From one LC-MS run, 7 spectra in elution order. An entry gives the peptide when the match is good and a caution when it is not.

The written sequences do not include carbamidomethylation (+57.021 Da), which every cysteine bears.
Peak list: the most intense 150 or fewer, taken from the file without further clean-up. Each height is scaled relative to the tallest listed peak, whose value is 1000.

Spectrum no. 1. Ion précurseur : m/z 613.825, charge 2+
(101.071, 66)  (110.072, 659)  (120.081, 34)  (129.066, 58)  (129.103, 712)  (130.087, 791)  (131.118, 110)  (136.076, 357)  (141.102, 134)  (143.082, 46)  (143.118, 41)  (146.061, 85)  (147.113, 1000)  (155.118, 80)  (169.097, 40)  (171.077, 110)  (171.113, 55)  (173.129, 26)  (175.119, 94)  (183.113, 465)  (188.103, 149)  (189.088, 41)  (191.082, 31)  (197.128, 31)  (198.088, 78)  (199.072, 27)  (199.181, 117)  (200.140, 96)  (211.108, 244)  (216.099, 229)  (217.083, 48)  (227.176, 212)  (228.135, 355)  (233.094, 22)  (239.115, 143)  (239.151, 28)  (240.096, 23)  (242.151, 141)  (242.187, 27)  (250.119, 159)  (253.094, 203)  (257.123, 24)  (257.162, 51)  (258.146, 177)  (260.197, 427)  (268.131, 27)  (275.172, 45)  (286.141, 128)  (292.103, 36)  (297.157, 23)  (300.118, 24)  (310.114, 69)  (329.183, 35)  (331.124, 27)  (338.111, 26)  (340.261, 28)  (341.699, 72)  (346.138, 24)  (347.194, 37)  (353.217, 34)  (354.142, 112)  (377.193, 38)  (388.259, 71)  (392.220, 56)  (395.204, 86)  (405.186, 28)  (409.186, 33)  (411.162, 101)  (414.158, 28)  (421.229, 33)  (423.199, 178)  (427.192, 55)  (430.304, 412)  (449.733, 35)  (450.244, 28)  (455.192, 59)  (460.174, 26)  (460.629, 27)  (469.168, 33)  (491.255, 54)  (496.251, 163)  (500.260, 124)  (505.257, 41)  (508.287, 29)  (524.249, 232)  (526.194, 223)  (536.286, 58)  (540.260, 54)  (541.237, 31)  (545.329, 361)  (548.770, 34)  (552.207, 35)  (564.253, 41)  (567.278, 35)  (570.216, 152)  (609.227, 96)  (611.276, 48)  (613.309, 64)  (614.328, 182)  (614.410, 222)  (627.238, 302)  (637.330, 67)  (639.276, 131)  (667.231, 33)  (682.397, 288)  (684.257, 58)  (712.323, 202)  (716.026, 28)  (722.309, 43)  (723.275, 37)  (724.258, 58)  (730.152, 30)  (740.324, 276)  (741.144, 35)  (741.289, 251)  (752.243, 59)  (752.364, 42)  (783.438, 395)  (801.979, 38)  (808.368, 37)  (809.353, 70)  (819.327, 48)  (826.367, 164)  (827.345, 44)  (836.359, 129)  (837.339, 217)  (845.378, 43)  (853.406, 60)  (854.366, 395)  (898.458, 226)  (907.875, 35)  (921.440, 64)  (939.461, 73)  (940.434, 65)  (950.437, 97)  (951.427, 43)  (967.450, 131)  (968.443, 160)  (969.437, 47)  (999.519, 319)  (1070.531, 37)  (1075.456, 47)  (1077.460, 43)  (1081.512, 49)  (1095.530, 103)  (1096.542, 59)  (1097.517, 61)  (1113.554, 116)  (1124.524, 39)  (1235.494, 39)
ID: INTDTHN[Deamidated]GIIK (confidence 0.99)
Residues whose order the peaks leave open: none
Identified fragments:
110.072 → imm(H)
129.103 → y1-H2O
130.087 → y1-NH3
143.118 → internal-GI-CO
147.113 → y1
171.113 → internal-GI
188.103 → internal-NT-CO
189.088 → internal-TD-CO
198.088 → internal-NT-H2O
199.072 → internal-TD-H2O
199.181 → internal-II-CO
200.140 → a2
211.108 → b2-NH3
216.099 → internal-NT
217.083 → internal-TD
227.176 → internal-II
228.135 → b2
239.115 → internal-TH
242.187 → y2-H2O
253.094 → internal-HN[Deamidated]
260.197 → y2
286.141 → internal-N[Deamidated]GI
310.114 → internal-HN[Deamidated]G
329.183 → b3
331.124 → internal-NTD
341.699 → y6^2+
354.142 → internal-DTH
392.220 → y7^2+
411.162 → internal-THN[Deamidated]G
423.199 → internal-HN[Deamidated]GI
430.304 → y4
449.733 → y8^2+
455.192 → internal-TDTH
469.168 → internal-DTHN[Deamidated]
491.255 → y9-H2O^2+
500.260 → y9^2+
545.329 → y5
548.770 → y10-NH3^2+
682.397 → y6
783.438 → y7
826.367 → a8
836.359 → b8-H2O
837.339 → b8-NH3
854.366 → b8
898.458 → y8
939.461 → a9
967.450 → b9
999.519 → y9
1113.554 → y10

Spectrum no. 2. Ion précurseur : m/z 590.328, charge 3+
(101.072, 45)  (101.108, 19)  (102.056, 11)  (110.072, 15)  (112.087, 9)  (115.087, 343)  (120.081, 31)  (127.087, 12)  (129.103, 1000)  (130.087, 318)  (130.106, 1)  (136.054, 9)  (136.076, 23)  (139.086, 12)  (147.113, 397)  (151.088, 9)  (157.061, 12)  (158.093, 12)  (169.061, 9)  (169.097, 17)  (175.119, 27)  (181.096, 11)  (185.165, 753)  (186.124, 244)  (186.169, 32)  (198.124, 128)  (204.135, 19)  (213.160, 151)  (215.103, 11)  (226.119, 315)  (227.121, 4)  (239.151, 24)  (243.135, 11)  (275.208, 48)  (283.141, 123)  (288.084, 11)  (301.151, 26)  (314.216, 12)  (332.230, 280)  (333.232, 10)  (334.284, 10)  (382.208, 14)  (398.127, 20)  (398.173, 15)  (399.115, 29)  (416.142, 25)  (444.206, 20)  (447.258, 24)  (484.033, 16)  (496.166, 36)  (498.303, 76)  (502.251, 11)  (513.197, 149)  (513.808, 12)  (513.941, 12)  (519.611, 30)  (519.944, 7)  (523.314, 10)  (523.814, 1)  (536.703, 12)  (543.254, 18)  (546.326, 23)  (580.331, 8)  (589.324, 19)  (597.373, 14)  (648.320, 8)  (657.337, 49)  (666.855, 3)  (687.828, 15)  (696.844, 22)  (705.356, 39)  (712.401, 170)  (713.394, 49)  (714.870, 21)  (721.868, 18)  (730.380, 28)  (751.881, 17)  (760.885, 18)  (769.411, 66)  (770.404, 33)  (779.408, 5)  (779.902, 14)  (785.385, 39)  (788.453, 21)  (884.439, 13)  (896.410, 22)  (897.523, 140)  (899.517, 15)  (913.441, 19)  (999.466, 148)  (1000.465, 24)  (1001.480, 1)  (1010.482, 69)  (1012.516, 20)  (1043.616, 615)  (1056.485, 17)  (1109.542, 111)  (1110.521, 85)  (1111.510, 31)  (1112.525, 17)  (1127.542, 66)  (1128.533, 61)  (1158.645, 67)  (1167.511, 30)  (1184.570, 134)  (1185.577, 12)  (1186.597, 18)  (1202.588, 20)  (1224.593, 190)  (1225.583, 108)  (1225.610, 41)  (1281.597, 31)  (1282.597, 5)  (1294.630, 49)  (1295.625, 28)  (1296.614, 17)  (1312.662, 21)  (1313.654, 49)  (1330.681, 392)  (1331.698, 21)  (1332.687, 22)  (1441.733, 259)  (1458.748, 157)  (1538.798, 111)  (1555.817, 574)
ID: IVPQGDDVRIEVDGKK isolated at M+1 (confidence 0.99)
Residues whose order the peaks leave open: I1-V2, Q4-D6, V8-R9, I10-E11
Identified fragments:
101.072 → imm(Q)
101.108 → imm(K)
102.056 → imm(E)
112.087 → imm(R-NH3)
129.103 → y1-H2O
130.087 → y1-NH3
130.106 → y1-H2O 13C
147.113 → y1
185.165 → a2
186.124 → internal-GK
186.169 → a2 13C
198.124 → internal-PQ-CO
213.160 → b2
215.103 → internal-DV
226.119 → internal-PQ
227.121 → internal-PQ 13C
243.135 → internal-IE
275.208 → y2
283.141 → internal-PQG
288.084 → internal-GDD
301.151 → internal-DGK
332.230 → y3
333.232 → y3 13C
382.208 → internal-VPQG
416.142 → internal-QGDD
447.258 → y4
498.303 → internal-VRIE
513.197 → internal-PQGDD
513.808 → y9-NH3^2+
546.326 → y5
657.337 → y12-NH3^2+
769.411 → y14-H2O^2+
788.453 → y7
1043.616 → y9
1158.645 → y10
1441.733 → y13-NH3
1458.748 → y13
1538.798 → y14-NH3
1555.817 → y14

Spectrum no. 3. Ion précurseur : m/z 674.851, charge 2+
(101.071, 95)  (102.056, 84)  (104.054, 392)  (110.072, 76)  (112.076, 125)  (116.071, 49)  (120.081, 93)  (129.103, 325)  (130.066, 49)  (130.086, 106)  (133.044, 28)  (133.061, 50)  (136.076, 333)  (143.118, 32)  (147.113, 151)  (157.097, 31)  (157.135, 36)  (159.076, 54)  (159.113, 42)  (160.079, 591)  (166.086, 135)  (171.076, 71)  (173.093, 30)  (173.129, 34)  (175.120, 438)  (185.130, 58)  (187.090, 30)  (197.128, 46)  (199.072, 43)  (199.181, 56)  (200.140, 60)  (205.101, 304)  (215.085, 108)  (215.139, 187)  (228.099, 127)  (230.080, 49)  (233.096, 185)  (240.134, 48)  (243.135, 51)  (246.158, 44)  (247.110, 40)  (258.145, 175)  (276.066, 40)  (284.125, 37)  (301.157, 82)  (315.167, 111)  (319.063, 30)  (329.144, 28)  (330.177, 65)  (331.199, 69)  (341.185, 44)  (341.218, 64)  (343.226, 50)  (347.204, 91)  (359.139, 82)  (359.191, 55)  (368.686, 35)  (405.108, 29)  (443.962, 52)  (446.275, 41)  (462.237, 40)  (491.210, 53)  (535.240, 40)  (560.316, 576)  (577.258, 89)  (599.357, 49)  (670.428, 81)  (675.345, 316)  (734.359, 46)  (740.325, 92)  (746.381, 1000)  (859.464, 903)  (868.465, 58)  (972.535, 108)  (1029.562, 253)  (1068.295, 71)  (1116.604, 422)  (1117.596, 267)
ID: MTSGLLAN[Deamidated]NVTAR (confidence 0.95)
Residues whose order the peaks leave open: M1-T2, G4-L5, A7-N8
Identified fragments:
104.054 → imm(M)
157.135 → internal-LA-CO
173.093 → internal-TA
175.120 → y1
185.130 → internal-LA
205.101 → a2
215.085 → b2-H2O
233.096 → b2
240.134 → internal-SGL-H2O
246.158 → y2
258.145 → internal-SGL
315.167 → internal-NVT
329.144 → internal-N[Deamidated]NV
330.177 → y3-NH3
347.204 → y3
359.139 → b4-H2O
359.191 → internal-TSGL
446.275 → y4
560.316 → y5
746.381 → y7
859.464 → y8
1029.562 → y10
1116.604 → y11

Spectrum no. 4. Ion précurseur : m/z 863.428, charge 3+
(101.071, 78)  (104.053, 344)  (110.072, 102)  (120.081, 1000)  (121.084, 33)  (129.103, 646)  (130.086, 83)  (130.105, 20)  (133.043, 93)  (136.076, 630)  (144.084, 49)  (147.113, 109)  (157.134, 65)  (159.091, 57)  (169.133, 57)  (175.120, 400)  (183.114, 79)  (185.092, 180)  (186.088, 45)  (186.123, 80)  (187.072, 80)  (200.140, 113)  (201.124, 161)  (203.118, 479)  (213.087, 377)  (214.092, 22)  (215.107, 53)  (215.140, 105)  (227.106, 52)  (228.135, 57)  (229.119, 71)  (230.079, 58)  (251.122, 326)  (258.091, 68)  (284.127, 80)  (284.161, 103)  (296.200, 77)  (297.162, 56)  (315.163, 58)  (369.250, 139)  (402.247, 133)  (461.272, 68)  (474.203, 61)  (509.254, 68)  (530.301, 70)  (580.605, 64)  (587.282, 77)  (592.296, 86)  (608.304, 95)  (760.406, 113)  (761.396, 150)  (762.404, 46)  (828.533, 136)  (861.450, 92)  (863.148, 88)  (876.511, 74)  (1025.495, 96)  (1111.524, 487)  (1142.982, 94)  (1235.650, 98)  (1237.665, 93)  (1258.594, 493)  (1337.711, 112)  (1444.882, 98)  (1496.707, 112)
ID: INDTTVLPDFNVFSYTTEQGAVR isolated at M+1 (confidence 0.30); alternatively IN[Deamidated]DTTVLPDFNVFSYTTEQGAVR (confidence 0.30); alternatively INDTTVLPDFN[Deamidated]VFSYTTEQGAVR (confidence 0.20)
The 1 Da shift has two readings: isotope or deamidation.
Identified fragments (best match):
101.071 → imm(Q)
120.081 → imm(F)
121.084 → imm(F) 13C
136.076 → imm(Y)
175.120 → y1
200.140 → a2
228.135 → b2
315.163 → a3
402.247 → y4
474.203 → internal-PDFN
530.301 → y5
760.406 → y7
861.450 → y8
1111.524 → y10
1258.594 → y11

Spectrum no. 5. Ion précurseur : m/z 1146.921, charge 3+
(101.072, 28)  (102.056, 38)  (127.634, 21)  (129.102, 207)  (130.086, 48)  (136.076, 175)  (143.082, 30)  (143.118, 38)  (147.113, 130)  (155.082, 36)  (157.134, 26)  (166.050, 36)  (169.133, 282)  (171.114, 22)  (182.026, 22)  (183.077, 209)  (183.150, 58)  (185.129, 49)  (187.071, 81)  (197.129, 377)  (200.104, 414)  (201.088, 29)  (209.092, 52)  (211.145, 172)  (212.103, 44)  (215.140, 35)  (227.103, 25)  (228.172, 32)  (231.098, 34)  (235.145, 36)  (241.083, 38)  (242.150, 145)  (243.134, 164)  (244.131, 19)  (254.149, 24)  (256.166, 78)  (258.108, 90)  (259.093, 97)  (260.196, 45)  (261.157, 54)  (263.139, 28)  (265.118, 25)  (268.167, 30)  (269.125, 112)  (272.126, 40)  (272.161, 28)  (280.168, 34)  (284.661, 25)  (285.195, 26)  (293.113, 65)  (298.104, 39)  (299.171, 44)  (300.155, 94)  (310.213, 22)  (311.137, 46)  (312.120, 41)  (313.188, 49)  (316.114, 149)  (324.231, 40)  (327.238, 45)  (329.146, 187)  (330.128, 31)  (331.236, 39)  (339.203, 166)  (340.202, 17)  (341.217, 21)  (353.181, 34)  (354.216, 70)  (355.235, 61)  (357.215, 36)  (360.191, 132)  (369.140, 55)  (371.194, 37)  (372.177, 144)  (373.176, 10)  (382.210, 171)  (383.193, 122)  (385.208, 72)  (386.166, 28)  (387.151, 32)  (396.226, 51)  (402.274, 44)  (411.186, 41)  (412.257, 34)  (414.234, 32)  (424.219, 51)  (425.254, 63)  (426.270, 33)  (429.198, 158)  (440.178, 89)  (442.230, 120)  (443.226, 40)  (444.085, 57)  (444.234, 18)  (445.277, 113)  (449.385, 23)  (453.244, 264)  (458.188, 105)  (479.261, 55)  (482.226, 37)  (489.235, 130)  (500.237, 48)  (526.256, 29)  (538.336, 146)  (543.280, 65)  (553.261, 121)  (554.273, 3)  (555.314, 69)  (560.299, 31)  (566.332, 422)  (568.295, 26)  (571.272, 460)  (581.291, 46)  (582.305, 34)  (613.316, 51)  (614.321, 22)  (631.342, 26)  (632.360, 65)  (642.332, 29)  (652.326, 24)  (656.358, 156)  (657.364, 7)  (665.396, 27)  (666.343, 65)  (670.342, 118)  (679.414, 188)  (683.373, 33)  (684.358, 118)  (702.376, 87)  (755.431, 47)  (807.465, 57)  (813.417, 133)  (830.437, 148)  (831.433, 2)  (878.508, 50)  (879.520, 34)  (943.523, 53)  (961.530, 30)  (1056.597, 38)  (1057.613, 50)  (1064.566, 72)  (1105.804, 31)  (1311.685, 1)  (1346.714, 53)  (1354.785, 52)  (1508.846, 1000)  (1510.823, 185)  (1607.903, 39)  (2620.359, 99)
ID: AQEPVYEPLQGTVSSVDKYGNLTTDITEAALK isolated at M+1 (confidence 0.90)
Residues whose order the peaks leave open: A1-Q2, P4-Y19, G20-T23, T24-I26, T27-E28
Identified fragments:
101.072 → imm(Q)
102.056 → imm(E)
129.102 → y1-H2O
130.086 → y1-NH3
136.076 → imm(Y)
147.113 → y1
183.077 → b2-NH3
200.104 → b2
260.196 → y2
311.137 → b3-H2O
312.120 → b3-NH3
329.146 → b3
331.236 → y3
402.274 → y4
632.360 → y6
943.523 → y9-H2O
961.530 → y9
1346.714 → y13

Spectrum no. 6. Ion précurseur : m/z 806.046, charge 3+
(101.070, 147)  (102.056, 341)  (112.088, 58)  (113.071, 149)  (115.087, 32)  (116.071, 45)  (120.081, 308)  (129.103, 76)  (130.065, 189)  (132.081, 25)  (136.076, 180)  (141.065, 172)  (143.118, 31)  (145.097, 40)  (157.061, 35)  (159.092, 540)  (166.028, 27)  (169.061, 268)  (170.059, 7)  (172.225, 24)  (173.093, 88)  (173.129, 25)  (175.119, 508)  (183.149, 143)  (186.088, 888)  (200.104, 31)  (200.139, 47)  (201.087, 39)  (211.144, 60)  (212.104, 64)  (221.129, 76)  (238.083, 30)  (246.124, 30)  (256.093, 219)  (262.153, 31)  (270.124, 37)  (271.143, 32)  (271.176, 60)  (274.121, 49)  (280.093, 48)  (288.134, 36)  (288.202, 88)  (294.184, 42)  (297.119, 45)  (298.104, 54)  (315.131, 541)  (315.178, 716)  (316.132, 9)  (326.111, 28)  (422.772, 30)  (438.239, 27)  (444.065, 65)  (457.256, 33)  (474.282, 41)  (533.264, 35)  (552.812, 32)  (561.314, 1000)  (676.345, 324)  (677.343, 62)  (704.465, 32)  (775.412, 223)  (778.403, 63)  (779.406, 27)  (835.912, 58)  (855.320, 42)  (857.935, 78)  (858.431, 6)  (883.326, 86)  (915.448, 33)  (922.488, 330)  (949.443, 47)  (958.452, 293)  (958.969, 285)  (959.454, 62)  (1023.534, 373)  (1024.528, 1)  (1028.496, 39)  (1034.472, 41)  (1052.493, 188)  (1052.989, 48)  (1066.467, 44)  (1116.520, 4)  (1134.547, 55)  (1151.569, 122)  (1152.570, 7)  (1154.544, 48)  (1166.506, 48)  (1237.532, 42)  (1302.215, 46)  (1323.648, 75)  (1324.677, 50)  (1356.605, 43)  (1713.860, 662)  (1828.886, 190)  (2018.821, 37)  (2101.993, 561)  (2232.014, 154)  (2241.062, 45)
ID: NAEWSDGTPITAQTFVDSWLR and a sodium ion in place of a proton (+21.982 Da), position not fixed by the fragments (confidence 0.90)
Identified fragments:
101.070 → imm(Q)
102.056 → imm(E)
112.088 → imm(R-NH3)
120.081 → imm(F)
145.097 → internal-TA-CO
159.092 → imm(W)
169.061 → b2-NH3
173.093 → internal-TA
175.119 → y1
183.149 → internal-PI-CO
186.088 → b2
200.104 → internal-AQ
201.087 → internal-AE
211.144 → internal-PI
246.124 → internal-WS-CO
271.176 → y2-NH3
274.121 → internal-WS
288.134 → internal-EW-CO
288.202 → y2
297.119 → b3-H2O
298.104 → b3-NH3
315.131 → b3
316.132 → internal-EW
457.256 → y3-NH3
474.282 → y3
561.314 → y4
676.345 → y5
677.343 → y5 13C
775.412 → y6
855.320 → a8
883.326 → b8
922.488 → y7
949.443 → y17-H2O^2+
958.452 → y17^2+
1023.534 → y8
1134.547 → y9-NH3
1151.569 → y9
1152.570 → y9 13C
1323.648 → y11
1828.886 → y16
2101.993 → y18

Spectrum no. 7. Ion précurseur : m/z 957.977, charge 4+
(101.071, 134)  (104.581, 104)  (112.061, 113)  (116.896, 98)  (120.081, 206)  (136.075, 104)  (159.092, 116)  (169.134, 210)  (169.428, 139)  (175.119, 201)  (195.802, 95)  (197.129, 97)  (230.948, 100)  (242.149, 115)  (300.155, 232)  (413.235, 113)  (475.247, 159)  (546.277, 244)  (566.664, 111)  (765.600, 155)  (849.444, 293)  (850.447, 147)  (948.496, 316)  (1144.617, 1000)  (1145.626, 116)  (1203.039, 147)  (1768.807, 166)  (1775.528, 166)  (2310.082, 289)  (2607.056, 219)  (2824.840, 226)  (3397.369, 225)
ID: EGLIYN[Deamidated]GSFTQDSSQLTQLVESSAQPVVGFVAGGWR (confidence 0.50)
Identified fragments:
101.071 → imm(Q)
120.081 → imm(F)
136.075 → imm(Y)
159.092 → imm(W)
169.134 → internal-PV-CO
175.119 → y1
197.129 → internal-PV
242.149 → internal-QL
300.155 → b3
413.235 → b4
475.247 → y4
546.277 → y5
849.444 → y8
850.447 → y8 13C
948.496 → y9
1144.617 → y11
1145.626 → y11 13C

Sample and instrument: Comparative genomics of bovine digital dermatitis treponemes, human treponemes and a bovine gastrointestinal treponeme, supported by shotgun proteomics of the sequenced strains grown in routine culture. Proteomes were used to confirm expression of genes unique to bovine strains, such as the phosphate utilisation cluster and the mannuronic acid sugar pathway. Enzyme used for proteolysis: trypsin. The mass spectrometer used for acquisition was Q Exactive.